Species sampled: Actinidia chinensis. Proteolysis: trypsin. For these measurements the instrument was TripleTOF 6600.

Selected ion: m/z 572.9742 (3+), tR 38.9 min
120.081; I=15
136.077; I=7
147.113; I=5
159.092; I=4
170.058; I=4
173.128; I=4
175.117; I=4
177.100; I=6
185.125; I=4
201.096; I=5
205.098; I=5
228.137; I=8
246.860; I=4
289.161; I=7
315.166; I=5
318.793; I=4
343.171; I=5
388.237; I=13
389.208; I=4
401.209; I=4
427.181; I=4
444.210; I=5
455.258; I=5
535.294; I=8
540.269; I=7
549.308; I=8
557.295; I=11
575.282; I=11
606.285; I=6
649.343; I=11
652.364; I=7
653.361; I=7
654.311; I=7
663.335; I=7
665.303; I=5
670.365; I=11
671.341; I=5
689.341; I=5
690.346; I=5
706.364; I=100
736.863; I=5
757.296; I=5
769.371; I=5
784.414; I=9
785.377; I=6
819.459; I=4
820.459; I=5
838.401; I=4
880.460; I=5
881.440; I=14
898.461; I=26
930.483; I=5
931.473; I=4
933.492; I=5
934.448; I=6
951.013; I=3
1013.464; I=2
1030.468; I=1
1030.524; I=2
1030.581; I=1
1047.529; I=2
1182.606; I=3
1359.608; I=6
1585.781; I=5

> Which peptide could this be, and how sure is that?
* LNSELLNNLGNFVNR (prob. 99%)

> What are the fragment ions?
y(6) (706.364), b(8) (898.461), imm(F) (120.081), b(8)-NH3 (881.440), y(3) (388.237), b(5) (557.295), y(5) (649.343), b(6) (670.365), b(7) (784.414), b(2) (228.137), y(4) (535.294), y(2) (289.161), b(5)-NH3 (540.269), b(6)-H2O (652.364), b(6)-NH3 (653.361), b(4) (444.210), b(3) (315.166), internal LLNN (455.258), y(6)-NH3 (689.341), b(8)-H2O (880.460), y(8) (933.492), y(14)-H2O (1585.781), y(1) (175.117), b(4)-NH3 (427.181), y(7) (819.459), b(11) (1182.606), y(9)-NH3 (1030.524), y(9) (1047.529)

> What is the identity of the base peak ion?
Peak at m/z 706.364, assigned y(6): the last 6 residues (GNFVNR), charge 1+.

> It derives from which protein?
methionine--tRNA ligase (CEY00_Acc06638, A0A2R6R235), residues 402 to 416.

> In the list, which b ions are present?
b2, b3, b4, b5, b6, b7, b8 and b11.

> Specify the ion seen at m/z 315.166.
Peak at m/z 315.166, assigned b(3): the first 3 residues (LNS), charge 1+.